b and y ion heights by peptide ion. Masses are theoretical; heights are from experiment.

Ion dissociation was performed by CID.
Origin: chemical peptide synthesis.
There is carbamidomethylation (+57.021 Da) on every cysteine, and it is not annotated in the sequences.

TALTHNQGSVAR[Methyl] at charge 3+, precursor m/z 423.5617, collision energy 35
m=173.092 i=11 (b2)
m=260.172 i=2 (y2)
m=286.176 i=3 (b3)
m=359.240 i=4 (y3)
m=373.201 i=3 (y7 2+)
m=383.696 i=4 (b7 2+)
m=387.224 i=2 (b4)
m=412.206 i=20 (b8 2+)
m=441.731 i=8 (y8 2+)
m=446.272 i=3 (y4)
m=492.254 i=18 (y9 2+)
m=503.294 i=5 (y5)
m=505.257 i=1 (b10 2+)
m=524.283 i=1 (b5)
m=548.797 i=100 (y10 2+)
m=584.315 i=8 (y11 2+)

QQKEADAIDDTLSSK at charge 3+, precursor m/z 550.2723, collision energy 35
m=234.145 i=2 (y2)
m=257.124 i=1 (b2)
m=321.177 i=7 (y3)
m=350.667 i=3 (b6 2+)
m=383.185 i=4 (y7 2+)
m=386.185 i=8 (b7 2+)
m=434.261 i=36 (y4)
m=439.727 i=15 (y8 2+)
m=442.727 i=23 (b8 2+)
m=475.245 i=3 (y9 2+)
m=500.241 i=7 (b9 2+)
m=514.262 i=1 (b4)
m=532.759 i=5 (y10 2+)
m=535.309 i=11 (y5)
m=568.278 i=4 (y11 2+)
m=585.299 i=2 (b5)
m=608.278 i=3 (b11 2+)
m=650.336 i=20 (y6)
m=664.820 i=2 (b12 2+)
m=696.846 i=6 (y13 2+)
m=700.326 i=3 (b6)
m=708.336 i=2 (b13 2+)
m=751.852 i=3 (b14 2+)
m=760.876 i=1 (y14 2+)
m=765.362 i=100 (y7)
m=771.363 i=11 (b7)
m=878.447 i=12 (y8)
m=949.484 i=5 (y9)

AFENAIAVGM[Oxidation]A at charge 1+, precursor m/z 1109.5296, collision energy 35
m=348.155 i=2 (b3)
m=393.180 i=2 (y4)
m=462.198 i=4 (b4)
m=464.217 i=17 (y5)
m=533.235 i=6 (b5)
m=577.301 i=7 (y6)
m=646.320 i=20 (b6)
m=648.339 i=4 (y7)
m=717.357 i=23 (b7)
m=762.381 i=6 (y8)
m=816.425 i=100 (b8)
m=873.446 i=25 (b9)
m=891.424 i=7 (y9)
m=1020.482 i=58 (b10)
m=1038.492 i=1 (y10)

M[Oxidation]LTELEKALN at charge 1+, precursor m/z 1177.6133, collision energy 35
m=445.277 i=5 (y4)
m=574.320 i=4 (y5)
m=604.301 i=5 (b5)
m=687.404 i=5 (y6)
m=733.344 i=13 (b6)
m=816.446 i=2 (y7)
m=861.439 i=8 (b7)
m=917.494 i=4 (y8)
m=932.476 i=58 (b8)
m=1030.578 i=2 (y9)
m=1045.560 i=100 (b9)

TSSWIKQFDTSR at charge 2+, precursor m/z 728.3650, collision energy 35
m=262.151 i=1 (y2)
m=363.199 i=38 (y3)
m=416.222 i=6 (b7 2+)
m=441.227 i=4 (y7 2+)
m=462.198 i=7 (b4)
m=478.226 i=11 (y4)
m=497.769 i=6 (y8 2+)
m=547.269 i=9 (b9 2+)
m=575.282 i=11 (b5)
m=590.809 i=23 (y9 2+)
m=625.294 i=39 (y5)
m=634.325 i=51 (y10 2+)
m=677.841 i=12 (y11 2+)
m=703.377 i=2 (b6)
m=753.353 i=70 (y6)
m=831.436 i=11 (b7)
m=881.448 i=100 (y7)
m=978.504 i=5 (b8)
m=994.532 i=41 (y8)
m=1093.531 i=36 (b9)
m=1180.611 i=6 (y9)
m=1267.643 i=4 (y10)
m=1281.611 i=1 (b11)

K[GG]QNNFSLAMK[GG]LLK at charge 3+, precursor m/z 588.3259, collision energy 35
m=186.106 i=1 (b2 2+)
m=260.197 i=19 (y2)
m=300.148 i=5 (b4 2+)
m=308.213 i=3 (y4 2+)
m=371.204 i=11 (b2)
m=373.281 i=33 (y3)
m=373.733 i=11 (y5 2+)
m=409.252 i=18 (y6 2+)
m=417.199 i=18 (b6 2+)
m=465.794 i=39 (y7 2+)
m=473.741 i=21 (b7 2+)
m=485.247 i=7 (b3)
m=509.310 i=47 (y8 2+)
m=574.779 i=30 (b9 2+)
m=582.844 i=21 (y9 2+)
m=599.290 i=16 (b4)
m=615.419 i=39 (y4)
m=639.866 i=9 (y10 2+)
m=695.848 i=23 (b10 2+)
m=696.887 i=12 (y11 2+)
m=746.459 i=91 (y5)
m=752.390 i=34 (b11 2+)
m=760.916 i=9 (y12 2+)
m=808.932 i=86 (b12 2+)
m=817.496 i=100 (y6)
m=833.390 i=34 (b6)
m=930.581 i=27 (y7)
m=946.474 i=16 (b7)
m=1017.511 i=36 (b8)
m=1148.552 i=12 (b9)

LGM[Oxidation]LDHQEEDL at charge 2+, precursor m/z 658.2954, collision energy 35
m=247.129 i=4 (y2)
m=318.148 i=2 (b3)
m=376.171 i=2 (y3)
m=385.669 i=2 (y6 2+)
m=431.232 i=2 (b4)
m=470.713 i=5 (b8 2+)
m=499.725 i=2 (y8 2+)
m=505.214 i=3 (y4)
m=535.235 i=11 (b9 2+)
m=546.259 i=3 (b5)
m=573.243 i=4 (y9 2+)
m=592.748 i=100 (b10 2+)
m=601.753 i=17 (y10 2+)
m=633.273 i=3 (y5)
m=683.318 i=2 (b6)
m=770.332 i=3 (y6)
m=811.377 i=4 (b7)
m=885.358 i=3 (y7)
m=940.419 i=9 (b8)
m=998.443 i=2 (y8)
m=1069.462 i=17 (b9)
m=1184.489 i=3 (b10)

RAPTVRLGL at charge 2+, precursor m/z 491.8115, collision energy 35
m=189.123 i=14 (y2)
m=228.146 i=16 (b2)
m=302.207 i=9 (y3)
m=341.211 i=77 (b6 2+)
m=378.242 i=25 (y7 2+)
m=397.753 i=11 (b7 2+)
m=413.761 i=9 (y8 2+)
m=426.246 i=79 (b4)
m=458.309 i=4 (y4)
m=525.314 i=23 (b5)
m=557.377 i=7 (y5)
m=658.425 i=7 (y6)
m=755.477 i=100 (y7)
m=826.515 i=71 (y8)

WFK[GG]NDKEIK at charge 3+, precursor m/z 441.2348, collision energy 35
m=130.602 i=1 (y2 2+)
m=147.113 i=10 (y1)
m=195.123 i=1 (y3 2+)
m=259.171 i=8 (y4 2+)
m=260.197 i=71 (y2)
m=288.650 i=11 (b3 2+)
m=316.684 i=5 (y5 2+)
m=334.155 i=10 (b2)
m=345.672 i=2 (b4 2+)
m=373.706 i=16 (y6 2+)
m=389.239 i=21 (y3)
m=403.185 i=61 (b5 2+)
m=467.233 i=6 (b6 2+)
m=494.775 i=68 (y7 2+)
m=517.334 i=12 (y4)
m=531.754 i=62 (b7 2+)
m=568.309 i=100 (y8 2+)
m=576.293 i=4 (b3)
m=588.296 i=21 (b8 2+)
m=632.361 i=9 (y5)
m=690.336 i=1 (b4)
m=746.404 i=2 (y6)
m=805.363 i=5 (b5)

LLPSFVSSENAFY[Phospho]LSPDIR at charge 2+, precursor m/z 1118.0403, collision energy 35
m=403.230 i=2 (y3)
m=500.283 i=21 (y4)
m=558.329 i=1 (b5)
m=587.315 i=22 (y5)
m=657.397 i=6 (b6)
m=700.399 i=17 (y6)
m=744.429 i=2 (b7)
m=831.461 i=2 (b8)
m=912.914 i=2 (y15 2+)
m=943.428 i=19 (y7)
m=956.430 i=2 (y16 2+)
m=960.504 i=4 (b9)
m=1004.956 i=100 (y17 2+)
m=1061.498 i=2 (y18 2+)
m=1074.547 i=3 (b10)
m=1090.497 i=12 (y8)
m=1145.584 i=4 (b11)
m=1161.534 i=8 (y9)
m=1275.577 i=13 (y10)
m=1292.652 i=6 (b12)
m=1404.620 i=4 (y11)
m=1491.652 i=9 (y12)
m=1535.682 i=10 (b13)
m=1578.684 i=18 (y13)
m=1648.766 i=11 (b14)
m=1677.752 i=5 (y14)
m=1735.798 i=12 (b15)
m=1947.878 i=2 (b17)

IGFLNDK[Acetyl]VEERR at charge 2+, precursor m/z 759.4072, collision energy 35
m=318.181 i=10 (b3)
m=331.220 i=26 (y2)
m=429.743 i=78 (y6 2+)
m=431.265 i=4 (b4)
m=460.263 i=21 (y3)
m=487.257 i=7 (y7 2+)
m=529.779 i=8 (b9 2+)
m=544.278 i=8 (y8 2+)
m=545.308 i=6 (b5)
m=589.305 i=6 (y4)
m=594.301 i=2 (b10 2+)
m=600.820 i=11 (y9 2+)
m=660.335 i=31 (b6)
m=672.351 i=3 (b11 2+)
m=674.354 i=19 (y10 2+)
m=688.374 i=4 (y5)
m=702.865 i=24 (y11 2+)
m=830.441 i=3 (b7)
m=858.479 i=100 (y6)
m=929.509 i=5 (b8)
m=973.506 i=4 (y7)
m=1058.552 i=9 (b9)
m=1087.549 i=3 (y8)
m=1187.594 i=12 (b10)
m=1200.633 i=2 (y9)
m=1343.695 i=24 (b11)

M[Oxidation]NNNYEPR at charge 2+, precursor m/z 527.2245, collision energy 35
m=175.119 i=10 (y1)
m=262.086 i=12 (b2)
m=272.172 i=100 (y2)
m=282.642 i=1 (y4 2+)
m=376.129 i=6 (b3)
m=396.685 i=4 (y6 2+)
m=401.214 i=32 (y3)
m=453.707 i=4 (y7 2+)
m=490.171 i=10 (b4)
m=564.278 i=21 (y4)
m=653.235 i=17 (b5)
m=678.321 i=49 (y5)
m=782.277 i=30 (b6)
m=792.363 i=32 (y6)
m=879.330 i=4 (b7)
m=906.406 i=3 (y7)